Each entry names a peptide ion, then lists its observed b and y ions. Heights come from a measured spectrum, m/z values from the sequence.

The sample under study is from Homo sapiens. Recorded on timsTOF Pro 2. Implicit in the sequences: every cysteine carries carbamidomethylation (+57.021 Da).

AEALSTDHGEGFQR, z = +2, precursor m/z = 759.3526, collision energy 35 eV
507.267: 46 y(4); 688.315: 20 b(7); 693.331: 100 y(6); 825.374: 18 b(8); 830.390: 73 y(7); 945.417: 84 y(8); 1046.465: 86 y(9); 1133.497: 38 y(10)

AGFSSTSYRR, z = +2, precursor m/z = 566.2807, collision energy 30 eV
276.134: 64 b(3); 363.166: 57 b(4); 450.198: 17 b(5); 494.283: 47 y(3); 581.315: 65 y(4); 682.363: 39 y(5); 769.395: 33 y(6); 801.341: 53 b(8); 856.427: 11 y(7); 957.442: 100 b(9)
1003.496: 19 y(8); 1060.517: 32 y(9)

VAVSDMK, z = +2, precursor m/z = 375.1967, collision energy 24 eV
278.153: 14 y(2); 393.180: 12 y(3); 472.240: 7 b(5); 480.212: 34 y(4); 579.281: 38 y(5); 603.281: 6 b(6); 650.318: 100 y(6)

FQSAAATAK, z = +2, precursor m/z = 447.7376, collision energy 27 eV
276.134: 29 b(2); 319.198: 32 y(3); 390.235: 24 y(4); 461.272: 21 y(5); 532.309: 35 y(6); 576.278: 19 b(6); 619.341: 100 y(7); 677.325: 5 b(7); 747.400: 39 y(8); 748.362: 31 b(8)

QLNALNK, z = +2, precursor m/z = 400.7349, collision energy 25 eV
261.156: 61 y(2); 356.193: 22 b(3); 374.240: 50 y(3); 427.230: 23 b(4); 445.277: 100 y(4); 559.320: 98 y(5); 654.357: 5 b(6); 672.404: 61 y(6)

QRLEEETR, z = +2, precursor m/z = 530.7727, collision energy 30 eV
276.167: 86 y(2); 285.167: 6 b(2); 398.251: 10 b(3); 405.209: 23 y(3); 527.294: 17 b(4); 534.252: 19 y(4); 656.336: 13 b(5); 663.294: 22 y(5); 776.378: 48 y(6); 785.379: 100 b(6)
886.427: 4 b(7); 932.480: 10 y(7)

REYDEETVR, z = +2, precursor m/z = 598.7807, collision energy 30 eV
564.241: 75 b(4); 633.320: 100 y(5); 693.284: 75 b(5); 822.326: 59 b(6); 923.374: 71 b(7); 1022.443: 28 b(8)

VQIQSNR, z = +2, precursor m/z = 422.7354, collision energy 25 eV
228.134: 7 b(2); 289.162: 3 y(2); 341.218: 7 b(3); 376.194: 13 y(3); 469.277: 1 b(4); 504.252: 46 y(4); 617.337: 100 y(5); 670.352: 5 b(6); 745.395: 12 y(6)

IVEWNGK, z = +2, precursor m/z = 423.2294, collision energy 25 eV
204.134: 3 y(2); 213.160: 5 b(2); 318.177: 15 y(3); 342.202: 19 b(3); 504.257: 31 y(4); 528.282: 3 b(4); 633.299: 100 y(5); 642.325: 2 b(5); 732.367: 72 y(6)

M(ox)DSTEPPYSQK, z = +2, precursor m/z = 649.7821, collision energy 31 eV
263.070: 10 b(2); 275.171: 6 y(2); 350.102: 8 b(3); 362.203: 5 y(3); 451.149: 4 b(4); 525.267: 10 y(4); 580.192: 17 b(5); 622.320: 16 y(5); 677.245: 5 b(6); 719.372: 100 y(6)
774.297: 4 b(7); 848.415: 6 y(7); 937.361: 3 b(8); 949.463: 18 y(8); 1024.393: 4 b(9); 1036.495: 16 y(9); 1151.521: 7 y(10); 1152.451: 7 b(10)